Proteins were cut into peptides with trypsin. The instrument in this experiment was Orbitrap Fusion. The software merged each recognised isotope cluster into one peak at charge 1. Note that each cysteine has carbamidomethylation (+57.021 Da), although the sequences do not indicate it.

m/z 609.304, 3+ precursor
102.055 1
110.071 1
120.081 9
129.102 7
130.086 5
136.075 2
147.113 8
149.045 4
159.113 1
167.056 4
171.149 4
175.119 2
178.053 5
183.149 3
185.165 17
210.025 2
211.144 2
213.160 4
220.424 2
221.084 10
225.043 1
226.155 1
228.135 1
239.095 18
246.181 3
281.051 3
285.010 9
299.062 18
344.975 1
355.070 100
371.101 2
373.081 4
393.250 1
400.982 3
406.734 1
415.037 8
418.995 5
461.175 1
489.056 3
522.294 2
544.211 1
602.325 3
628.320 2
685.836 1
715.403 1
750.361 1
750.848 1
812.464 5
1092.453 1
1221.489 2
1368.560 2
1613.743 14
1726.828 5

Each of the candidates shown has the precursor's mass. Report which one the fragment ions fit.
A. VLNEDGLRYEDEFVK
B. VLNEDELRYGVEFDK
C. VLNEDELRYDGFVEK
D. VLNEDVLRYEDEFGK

A (VLNEDGLRYEDEFVK). Matched b and y ions per candidate: 10 for A, 7 for B, 8 for C and 7 for D.

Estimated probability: 0.99
Annotation: 102.055: immonium E; 120.081: immonium F; 129.102: y1-H2O; 130.086: y1-NH3; 136.075: immonium Y; 147.113: y1; 185.165: a2; 213.160: b2; 246.181: y2; 393.250: y3; 522.294: y4; 628.320: y10++; 685.836: y11++; 750.361: y12++; 1613.743: y13; 1726.828: y14